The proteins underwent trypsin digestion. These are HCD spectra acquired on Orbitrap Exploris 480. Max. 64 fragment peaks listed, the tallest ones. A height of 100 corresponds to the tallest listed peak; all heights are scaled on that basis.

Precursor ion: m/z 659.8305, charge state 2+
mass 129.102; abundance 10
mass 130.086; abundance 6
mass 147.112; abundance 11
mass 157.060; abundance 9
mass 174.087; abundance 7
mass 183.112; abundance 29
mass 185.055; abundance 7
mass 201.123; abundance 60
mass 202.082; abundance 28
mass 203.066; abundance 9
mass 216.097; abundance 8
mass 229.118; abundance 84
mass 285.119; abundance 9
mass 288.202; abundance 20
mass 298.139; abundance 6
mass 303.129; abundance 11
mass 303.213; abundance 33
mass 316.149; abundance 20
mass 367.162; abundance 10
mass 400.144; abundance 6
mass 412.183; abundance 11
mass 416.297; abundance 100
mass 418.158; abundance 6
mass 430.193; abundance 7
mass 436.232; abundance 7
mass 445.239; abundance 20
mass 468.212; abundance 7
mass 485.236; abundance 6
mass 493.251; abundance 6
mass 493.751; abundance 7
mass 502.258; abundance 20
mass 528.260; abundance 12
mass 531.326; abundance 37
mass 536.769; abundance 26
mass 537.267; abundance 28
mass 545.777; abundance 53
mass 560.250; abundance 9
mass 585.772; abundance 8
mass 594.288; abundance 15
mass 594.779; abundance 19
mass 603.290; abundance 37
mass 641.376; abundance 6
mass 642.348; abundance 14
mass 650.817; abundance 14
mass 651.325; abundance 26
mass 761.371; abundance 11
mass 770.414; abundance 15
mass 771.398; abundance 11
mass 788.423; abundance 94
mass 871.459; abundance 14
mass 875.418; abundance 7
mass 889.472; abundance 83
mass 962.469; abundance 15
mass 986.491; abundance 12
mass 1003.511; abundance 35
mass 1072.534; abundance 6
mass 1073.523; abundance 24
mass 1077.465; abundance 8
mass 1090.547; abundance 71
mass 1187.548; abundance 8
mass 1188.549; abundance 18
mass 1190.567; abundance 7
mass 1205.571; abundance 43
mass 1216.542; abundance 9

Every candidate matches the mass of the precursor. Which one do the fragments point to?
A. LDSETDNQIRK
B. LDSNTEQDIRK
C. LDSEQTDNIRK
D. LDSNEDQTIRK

B (LDSNTEQDIRK).

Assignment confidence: firm
Fragment assignments: y1 at 147.11, y2 at 303.21, y3 at 416.30, y4 at 531.33, y6 at 788.42, y7 at 889.47, y7^2+ at 445.24, y8 at 1003.51, y8^2+ at 502.26, y9 at 1090.55, y9^2+ at 545.78, y10 at 1205.57, y10^2+ at 603.29, b2 at 229.12, b3 at 316.15, b4 at 430.19, y1-H2O at 129.10, y1-NH3 at 130.09, y5-H2O at 641.38, y6-H2O at 770.41, y6-NH3 at 771.40, y7-H2O at 871.46, y7-H2O^2+ at 436.23, y8-NH3 at 986.49, y8-H2O^2+ at 493.25, y8-NH3^2+ at 493.75, y9-H2O at 1072.53, y9-NH3 at 1073.52, y9-H2O^2+ at 536.77, y9-NH3^2+ at 537.27, y10-NH3 at 1188.55, y10-H2O^2+ at 594.29, y10-NH3^2+ at 594.78, b3-H2O at 298.14, b4-H2O at 412.18, a2 at 201.12, p-NH3^2+ at 651.33, internal SN-CO at 174.09, internal DS-H2O at 185.06, internal SN at 202.08, internal DS at 203.07, internal NT at 216.10, internal SNT-H2O at 285.12, internal SNT at 303.13, internal DSNT at 418.16